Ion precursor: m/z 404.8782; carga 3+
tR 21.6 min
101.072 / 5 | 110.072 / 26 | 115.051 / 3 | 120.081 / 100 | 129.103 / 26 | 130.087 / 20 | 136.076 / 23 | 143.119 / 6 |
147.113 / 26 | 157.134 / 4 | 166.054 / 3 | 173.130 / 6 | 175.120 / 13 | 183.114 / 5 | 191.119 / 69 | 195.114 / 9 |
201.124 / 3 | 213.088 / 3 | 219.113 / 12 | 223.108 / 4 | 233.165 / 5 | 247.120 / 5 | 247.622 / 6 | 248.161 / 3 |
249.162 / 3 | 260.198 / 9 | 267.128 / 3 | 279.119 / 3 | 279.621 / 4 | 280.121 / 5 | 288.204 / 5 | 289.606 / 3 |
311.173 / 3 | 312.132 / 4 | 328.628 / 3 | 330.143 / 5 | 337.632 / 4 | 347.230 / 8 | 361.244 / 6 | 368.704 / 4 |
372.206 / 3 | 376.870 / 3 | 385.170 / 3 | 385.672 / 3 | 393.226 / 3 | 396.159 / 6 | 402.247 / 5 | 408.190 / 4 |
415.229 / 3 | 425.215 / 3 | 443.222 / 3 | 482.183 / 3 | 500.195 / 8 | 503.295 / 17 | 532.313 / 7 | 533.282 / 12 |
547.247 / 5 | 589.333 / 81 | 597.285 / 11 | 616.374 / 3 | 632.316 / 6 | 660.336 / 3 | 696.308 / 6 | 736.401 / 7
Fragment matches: 175.120 [y1 +R]; 288.204 [y2 +I]; 402.247 [y3 +N]; 503.295 [y4 +T]; 616.374 [y5 +L]; 500.195 [b5]; 482.183 [b5-H2O]; 110.072 [imm. H]
Interpretation: M(ox)GHSAPLTNIR (prob. 90%)
Molecular formula: C50H85N17O16S
Calculated monoisotopic mass: 1211.6081 Da
Mass error: +3.9 ppm
Matched intensity: 12%
Bond coverage: 6 of 10
From protein: WD repeat-containing protein 36 (WDR36, Q8NI36)
Taxon: Homo sapiens
Precursor neutral mass: 1211.613 Da
Probably co-isolated: AFGGQSLK (2+), giving 147.113 [y1]; 219.113 [b2]; 260.198 [y2]; 347.230 [y3]; 532.313 [y5]; 589.333 [y6]; 736.401 [y7]

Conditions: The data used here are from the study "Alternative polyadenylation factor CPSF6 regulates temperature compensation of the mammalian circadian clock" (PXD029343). The sample under study is from Homo sapiens. Sample details: strain: U-2 OS; material: cells. enzyme=trypsin. Instrument = Q Exactive HF; fragmentation = HCD.